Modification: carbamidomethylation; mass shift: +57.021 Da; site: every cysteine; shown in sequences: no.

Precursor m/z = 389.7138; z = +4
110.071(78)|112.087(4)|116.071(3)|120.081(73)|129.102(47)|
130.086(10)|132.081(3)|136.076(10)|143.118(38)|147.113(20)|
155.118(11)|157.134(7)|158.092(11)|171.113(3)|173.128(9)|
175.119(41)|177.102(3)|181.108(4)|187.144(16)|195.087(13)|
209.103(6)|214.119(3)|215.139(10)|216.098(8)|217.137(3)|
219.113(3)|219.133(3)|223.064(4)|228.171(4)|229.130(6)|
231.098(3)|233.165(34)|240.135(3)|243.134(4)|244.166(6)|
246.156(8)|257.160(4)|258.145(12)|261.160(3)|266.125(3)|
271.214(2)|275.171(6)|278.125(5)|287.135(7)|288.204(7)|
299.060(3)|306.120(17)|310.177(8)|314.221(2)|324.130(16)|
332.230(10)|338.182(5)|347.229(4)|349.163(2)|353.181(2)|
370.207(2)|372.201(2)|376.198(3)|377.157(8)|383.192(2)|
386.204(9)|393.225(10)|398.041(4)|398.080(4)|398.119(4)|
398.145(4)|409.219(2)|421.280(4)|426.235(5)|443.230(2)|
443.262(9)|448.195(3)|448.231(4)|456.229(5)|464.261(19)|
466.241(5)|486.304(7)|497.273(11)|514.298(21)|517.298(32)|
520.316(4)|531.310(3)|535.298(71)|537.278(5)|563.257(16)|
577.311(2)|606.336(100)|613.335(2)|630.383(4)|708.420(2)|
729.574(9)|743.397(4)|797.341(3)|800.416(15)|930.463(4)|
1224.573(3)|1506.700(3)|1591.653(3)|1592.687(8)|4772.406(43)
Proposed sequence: KVSQAIEGHAAAFAR
Probability: 0.99
Modifications: none | Elemental formula: C68H110N22O20 | Calculated mass: 1554.8267 Da | Precursor mass error: -0.4 ppm | Explained intensity: 55% | Bond coverage: 11 of 14 | Protein's organism: Schistosoma mansoni
Ion assignments: 110.071 [immonium H]; 112.087 [immonium R-NH3]; 120.081 [immonium F]; 158.092 [y1-NH3]; 175.119 [y1]; 181.108 [int HA-CO]; 195.087 [int GH]; 209.103 [int HA]; 214.119 [int AAA]; 215.139 [int IE-CO]; 216.098 [int SQ]; 219.113 [int AF]; 228.171 [b2]; 229.130 [y2-NH3]; 243.134 [int IE]; 246.156 [y2]; 266.125 [int GHA]; 287.135 [int SQA]; 306.120 [int EGH-H2O]; 324.130 [int EGH]; 370.207 [b7-NH3++]; 372.201 [y7++]; 376.198 [y3-NH3]; 386.204 [int VSQA]; 393.225 [y3]; 426.235 [b4-NH3]; 443.262 [b4]; 456.229 [y9-H2O++]; 464.261 [y4]; 486.304 [a5]; 497.273 [b5-NH3]; 514.298 [b5]; 535.298 [y5]; 606.336 [y6]; 743.397 [y7]; 800.416 [y8]

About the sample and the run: The origin of the sample is Schistosoma mansoni. Conditions of this sample: material: esophageal fragment; time: adult, 45 days after mouse infection. Cleaved with trypsin.